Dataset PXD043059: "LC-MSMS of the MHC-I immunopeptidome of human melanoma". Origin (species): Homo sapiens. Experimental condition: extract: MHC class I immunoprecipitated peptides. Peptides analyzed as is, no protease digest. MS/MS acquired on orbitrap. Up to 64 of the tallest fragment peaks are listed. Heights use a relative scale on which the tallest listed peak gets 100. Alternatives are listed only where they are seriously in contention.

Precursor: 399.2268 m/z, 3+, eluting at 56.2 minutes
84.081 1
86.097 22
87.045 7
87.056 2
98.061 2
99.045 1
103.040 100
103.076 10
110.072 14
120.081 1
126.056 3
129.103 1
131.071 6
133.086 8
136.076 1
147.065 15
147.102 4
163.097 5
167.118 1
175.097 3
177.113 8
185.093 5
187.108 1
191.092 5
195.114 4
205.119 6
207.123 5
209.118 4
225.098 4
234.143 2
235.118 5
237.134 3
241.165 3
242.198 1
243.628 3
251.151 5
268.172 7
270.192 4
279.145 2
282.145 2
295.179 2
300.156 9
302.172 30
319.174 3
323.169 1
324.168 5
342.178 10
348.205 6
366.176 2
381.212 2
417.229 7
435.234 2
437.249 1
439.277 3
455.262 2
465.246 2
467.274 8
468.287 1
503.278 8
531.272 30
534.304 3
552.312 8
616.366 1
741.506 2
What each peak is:
* 531.272 = b4
* 86.097 = imm. L/I
* 110.072 = imm. H
* 342.178 = y3
* 467.274 = b4-CH4SO
* 503.278 = a4
* 552.312 = y5
* 417.229 = b3
* 348.205 = int(PLH)
* 205.119 = y2
* 324.168 = y3-H2O
* 209.118 = b3++
* 270.192 = b2
* 534.304 = y5-H2O
* 87.056 = imm. N
* 455.262 = y4
* 435.234 = int(PLHS)
* 187.108 = y2-H2O
* 242.198 = a2
* 437.249 = y4-H2O
Proposed peptide: RLM(+15.99)NLPLHSV 0.99
Mods: oxidation on M3
Chemical formula: C52H90N16O14S
Theoretical neutral mass: 1194.6543 Da
Matched intensity: 33%
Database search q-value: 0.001
Organism: Homo sapiens
Observed mass: 1194.659 Da
Order not shown by the fragments: R1-L2, S9-V10